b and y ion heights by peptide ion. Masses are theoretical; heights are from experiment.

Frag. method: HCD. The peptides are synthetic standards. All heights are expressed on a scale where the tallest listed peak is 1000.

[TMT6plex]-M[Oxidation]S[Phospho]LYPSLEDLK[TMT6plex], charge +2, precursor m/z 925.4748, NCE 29
<peaks>
376.276 / 410 <y_1>
377.206 / 160 <b_1>
489.360 / 840 <y_2>
544.204 / 50 <b_2>
604.387 / 160 <y_3>
733.429 / 80 <y_4>
820.351 / 380 <b_4>
846.513 / 90 <y_5>
933.545 / 50 <y_6>
1030.598 / 1000 <y_7>
1193.661 / 270 <y_8>
1306.746 / 180 <y_9>
1361.590 / 60 <b_9>
1474.674 / 40 <b_10>
</peaks>

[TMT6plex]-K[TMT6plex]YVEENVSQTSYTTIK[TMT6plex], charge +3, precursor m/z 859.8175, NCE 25
<peaks>
294.218 / 20 <b_1(2+)>
375.749 / 20 <b_2(2+)>
376.276 / 600 <y_1>
425.284 / 60 <b_3(2+)>
489.360 / 360 <y_2>
489.805 / 120 <b_4(2+)>
521.803 / 30 <y_7(2+)>
554.326 / 120 <b_5(2+)>
585.832 / 50 <y_8(2+)>
587.428 / 20 <b_1>
590.407 / 500 <y_3>
611.348 / 480 <b_6(2+)>
629.348 / 50 <y_9(2+)>
660.882 / 1000 <b_7(2+)>
678.882 / 20 <y_10(2+)>
691.455 / 870 <y_4>
704.398 / 540 <b_8(2+)>
750.491 / 10 <b_2>
768.427 / 810 <b_9(2+)>
818.951 / 990 <b_10(2+)>
849.560 / 30 <b_3>
862.467 / 610 <b_11(2+)>
941.551 / 760 <y_6>
943.999 / 460 <b_12(2+)>
978.602 / 40 <b_4>
994.522 / 540 <b_13(2+)>
1042.598 / 580 <y_7>
1045.046 / 250 <b_14(2+)>
1101.588 / 210 <b_15(2+)>
1107.645 / 60 <b_5>
1170.657 / 190 <y_8>
1221.688 / 90 <b_6>
1257.689 / 460 <y_9>
1320.756 / 160 <b_7>
1356.757 / 40 <y_10>
1407.788 / 70 <b_8>
1470.800 / 30 <y_11>
1535.847 / 30 <b_9>
1599.843 / 10 <y_12>
1636.895 / 10 <b_10>
1728.885 / 10 <y_13>
</peaks>

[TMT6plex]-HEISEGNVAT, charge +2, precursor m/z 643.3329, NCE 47
<peaks>
120.066 / 80 <y_1>
191.103 / 30 <y_2>
367.229 / 450 <b_1>
404.214 / 50 <y_4>
413.219 / 20 <b_5(2+)>
441.730 / 40 <b_6(2+)>
496.272 / 1000 <b_2>
609.356 / 390 <b_3>
696.388 / 190 <b_4>
825.430 / 150 <b_5>
882.452 / 220 <b_6>
996.495 / 200 <b_7>
</peaks>

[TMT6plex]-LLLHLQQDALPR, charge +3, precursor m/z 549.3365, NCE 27
<peaks>
175.119 / 50 <y_1>
272.172 / 140 <y_2>
343.254 / 30 <b_1>
353.744 / 1000 <b_4(2+)>
385.256 / 40 <y_3>
410.286 / 430 <b_5(2+)>
414.222 / 60 <y_7(2+)>
456.293 / 180 <y_4>
470.764 / 170 <y_8(2+)>
474.316 / 500 <b_6(2+)>
538.345 / 230 <b_7(2+)>
539.294 / 120 <y_9(2+)>
569.422 / 510 <b_3>
571.320 / 260 <y_5>
595.858 / 430 <b_8(2+)>
631.377 / 160 <b_9(2+)>
687.919 / 100 <b_10(2+)>
699.378 / 470 <y_6>
706.481 / 320 <b_4>
819.565 / 80 <b_5>
827.437 / 390 <y_7>
940.521 / 150 <y_8>
</peaks>

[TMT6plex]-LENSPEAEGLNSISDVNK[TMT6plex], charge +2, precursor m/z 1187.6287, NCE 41
<peaks>
343.254 / 730 <b_1>
376.276 / 750 <y_1>
472.297 / 1000 <b_2>
490.319 / 780 <y_2>
586.340 / 950 <b_3>
589.387 / 770 <y_3>
673.372 / 630 <b_4>
704.414 / 220 <y_4>
791.446 / 380 <y_5>
899.467 / 490 <b_6>
904.530 / 100 <y_6>
970.504 / 210 <b_7>
991.562 / 150 <y_7>
1099.547 / 230 <b_8>
1105.605 / 70 <y_8>
1156.568 / 150 <b_9>
1269.652 / 70 <b_10>
1275.711 / 80 <y_10>
</peaks>

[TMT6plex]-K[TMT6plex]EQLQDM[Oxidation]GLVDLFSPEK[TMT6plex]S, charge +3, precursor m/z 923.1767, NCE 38
<peaks>
294.218 / 20 <b_1(2+)>
345.205 / 80 <y_4(2+)>
358.739 / 100 <b_2(2+)>
422.768 / 210 <b_3(2+)>
463.308 / 250 <y_2>
479.310 / 160 <b_4(2+)>
543.340 / 200 <b_5(2+)>
592.350 / 140 <y_3>
600.853 / 1000 <b_6(2+)>
674.371 / 130 <b_7(2+)>
689.403 / 860 <y_4>
702.881 / 300 <b_8(2+)>
716.471 / 90 <b_2>
759.424 / 160 <b_9(2+)>
776.435 / 530 <y_5>
808.958 / 40 <b_10(2+)>
844.529 / 100 <b_3>
866.471 / 230 <b_11(2+)>
923.013 / 70 <b_12(2+)>
923.504 / 480 <y_6>
957.613 / 60 <b_4>
1036.588 / 140 <y_7>
1085.672 / 60 <b_5>
1151.615 / 180 <y_8>
1200.699 / 110 <b_6>
1250.683 / 70 <y_9>
</peaks>

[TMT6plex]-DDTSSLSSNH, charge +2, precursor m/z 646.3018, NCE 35
<peaks>
156.077 / 1000 <y_1>
270.120 / 90 <y_2>
345.197 / 90 <b_1>
444.184 / 60 <y_4>
460.224 / 160 <b_2>
561.272 / 80 <b_3>
648.304 / 60 <b_4>
735.336 / 200 <b_5>
848.420 / 130 <b_6>
935.452 / 130 <b_7>
1022.484 / 70 <b_8>
1136.527 / 210 <b_9>
</peaks>

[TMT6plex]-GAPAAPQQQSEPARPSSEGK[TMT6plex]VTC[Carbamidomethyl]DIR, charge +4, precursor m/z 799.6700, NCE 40
<peaks>
175.119 / 170 <y_1>
287.192 / 90 <b_1>
288.203 / 1000 <y_2>
358.229 / 230 <b_2>
455.282 / 20 <b_3>
526.319 / 250 <b_4>
589.332 / 30 <y_8(2+)>
597.356 / 460 <b_5>
634.674 / 40 <y_15(3+)>
664.308 / 20 <y_5>
763.377 / 10 <y_6>
789.411 / 60 <y_12(2+)>
809.929 / 20 <b_14(2+)>
811.768 / 20 <b_20(3+)>
822.467 / 60 <b_7>
867.108 / 60 <y_21(3+)>
890.787 / 10 <y_22(3+)>
946.817 / 40 <y_24(3+)>
950.526 / 20 <b_8>
951.507 / 70 <y_15(2+)>
970.159 / 260 <b_24(3+)>
970.496 / 380 <y_25(3+)>
1010.008 / 20 <b_18(2+)>
1016.028 / 10 <y_16(2+)>
1038.519 / 10 <b_19(2+)>
1059.544 / 50 <y_17(2+)>
1078.584 / 10 <b_9>
1123.573 / 30 <y_18(2+)>
1165.616 / 10 <b_10>
1177.656 / 10 <y_8>
1187.603 / 40 <y_19(2+)>
1251.632 / 20 <y_20(2+)>
1294.659 / 20 <b_11>
1300.158 / 70 <y_21(2+)>
1335.677 / 10 <y_22(2+)>
1577.815 / 20 <y_12>
</peaks>